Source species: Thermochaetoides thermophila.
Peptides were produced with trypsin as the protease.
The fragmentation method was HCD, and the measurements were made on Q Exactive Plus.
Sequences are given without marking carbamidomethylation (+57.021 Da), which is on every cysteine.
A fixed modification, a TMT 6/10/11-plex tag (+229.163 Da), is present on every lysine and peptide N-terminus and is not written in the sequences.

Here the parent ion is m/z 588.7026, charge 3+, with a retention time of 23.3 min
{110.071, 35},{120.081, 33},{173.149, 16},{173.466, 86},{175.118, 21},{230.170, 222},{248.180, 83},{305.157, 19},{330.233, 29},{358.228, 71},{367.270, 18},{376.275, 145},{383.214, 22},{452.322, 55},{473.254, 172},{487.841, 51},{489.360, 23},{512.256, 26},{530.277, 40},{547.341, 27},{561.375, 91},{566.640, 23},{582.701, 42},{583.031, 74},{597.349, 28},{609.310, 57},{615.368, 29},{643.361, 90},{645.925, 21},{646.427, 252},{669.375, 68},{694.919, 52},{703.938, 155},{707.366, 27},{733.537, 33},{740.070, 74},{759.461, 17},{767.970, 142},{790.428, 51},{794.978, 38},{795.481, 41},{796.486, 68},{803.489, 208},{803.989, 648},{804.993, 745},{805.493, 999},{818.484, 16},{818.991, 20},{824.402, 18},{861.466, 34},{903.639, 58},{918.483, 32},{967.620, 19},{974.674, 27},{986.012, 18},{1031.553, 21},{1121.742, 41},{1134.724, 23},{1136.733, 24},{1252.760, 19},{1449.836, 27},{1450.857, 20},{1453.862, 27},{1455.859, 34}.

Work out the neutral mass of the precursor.
First m/z − 1.00728, then × 3: 1763.086 Da.

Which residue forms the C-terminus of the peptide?
Lysine, written K.

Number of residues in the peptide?
Length: 10 residues.

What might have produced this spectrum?
QDGIFAGLKK
Probability: 99%

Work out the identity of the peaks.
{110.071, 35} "none",{120.081, 33} "imm F",{173.149, 16} "none",{173.466, 86} "none",{175.118, 21} "none",{230.170, 222} "whole tag",{248.180, 83} "none",{305.157, 19} "none",{330.233, 29} "a1",{358.228, 71} "b1",{367.270, 18} "y2^2+",{376.275, 145} "y1",{383.214, 22} "none",{452.322, 55} "y4^2+",{473.254, 172} "b2",{487.841, 51} "y5^2+",{489.360, 23} "none",{512.256, 26} "none",{530.277, 40} "b3",{547.341, 27} "none",{561.375, 91} "y6^2+",{566.640, 23} "none",{582.701, 42} "parent-H2O^3+",{583.031, 74} "parent-NH3^3+",{597.349, 28} "none",{609.310, 57} "none",{615.368, 29} "a4",{643.361, 90} "b4",{645.925, 21} "none",{646.427, 252} "y8^2+",{669.375, 68} "none",{694.919, 52} "b9^2+",{703.938, 155} "y9^2+",{707.366, 27} "none",{733.537, 33} "y2",{740.070, 74} "none",{759.461, 17} "none",{767.970, 142} "none",{790.428, 51} "b5",{794.978, 38} "none",{795.481, 41} "none",{796.486, 68} "none",{803.489, 208} "none",{803.989, 648} "none",{804.993, 745} "none",{805.493, 999} "none",{818.484, 16} "none",{818.991, 20} "none",{824.402, 18} "none",{861.466, 34} "b6",{903.639, 58} "y4",{918.483, 32} "b7",{967.620, 19} "none",{974.674, 27} "y5",{986.012, 18} "none",{1031.553, 21} "none",{1121.742, 41} "y6",{1134.724, 23} "none",{1136.733, 24} "none",{1252.760, 19} "none",{1449.836, 27} "none",{1450.857, 20} "none",{1453.862, 27} "none",{1455.859, 34} "none".

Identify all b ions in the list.
b1, b2, b3, b4, b5, b6, b7 and b9.

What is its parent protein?
G-patch domain-containing protein (CTHT_0041140, G0SA63, Chaetomium thermophilum), residues 1052 to 1061.